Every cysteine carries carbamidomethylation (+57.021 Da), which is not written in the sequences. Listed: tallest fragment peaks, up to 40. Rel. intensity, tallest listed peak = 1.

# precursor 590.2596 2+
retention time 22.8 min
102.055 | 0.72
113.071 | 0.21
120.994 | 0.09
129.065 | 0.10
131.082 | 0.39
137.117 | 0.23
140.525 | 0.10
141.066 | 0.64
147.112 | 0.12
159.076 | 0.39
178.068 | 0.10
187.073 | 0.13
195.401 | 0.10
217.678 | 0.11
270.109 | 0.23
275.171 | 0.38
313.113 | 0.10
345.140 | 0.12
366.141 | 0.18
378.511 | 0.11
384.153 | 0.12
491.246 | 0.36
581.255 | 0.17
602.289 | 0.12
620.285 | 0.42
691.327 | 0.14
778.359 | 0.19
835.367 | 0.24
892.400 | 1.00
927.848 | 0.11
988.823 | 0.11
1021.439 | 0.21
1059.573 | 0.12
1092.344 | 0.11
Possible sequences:
* GTEGGSAESEGAK (secure, 99%)
Protein's organism: Homo sapiens
Neutral mass: 1178.505 Da
Order not shown by the fragments: G1-T2, S9-E10, G11-A12
Marked peaks: E immonium at 102.055 | int GA at 129.065 | a(2) at 131.082 | b(2)-H2O at 141.066 | y(1) at 147.112 | b(2) at 159.076 | int EG at 187.073 | b(3)-H2O at 270.109 | y(3) at 275.171 | b(4) at 345.140 | b(5)-H2O at 384.153 | y(5) at 491.246 | precursor-H2O++ at 581.255 | y(6) at 620.285 | y(7) at 691.327 | y(8) at 778.359 | y(9) at 835.367 | y(10) at 892.400 | y(11) at 1021.439

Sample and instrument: Sample from Homo sapiens. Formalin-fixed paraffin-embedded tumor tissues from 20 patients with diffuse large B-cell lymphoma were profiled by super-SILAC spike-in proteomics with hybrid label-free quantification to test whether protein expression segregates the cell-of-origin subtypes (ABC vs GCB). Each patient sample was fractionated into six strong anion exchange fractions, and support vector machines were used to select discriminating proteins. Sample details: material: formalin-fixed paraffin-embedded tumor tissue; clinical group: diffuse large B-cell lymphoma; mixed: patient tumor and super-SILAC cell line standard; extract: tryptic peptides, strong anion exchange fractionation. Frag. method: HCD.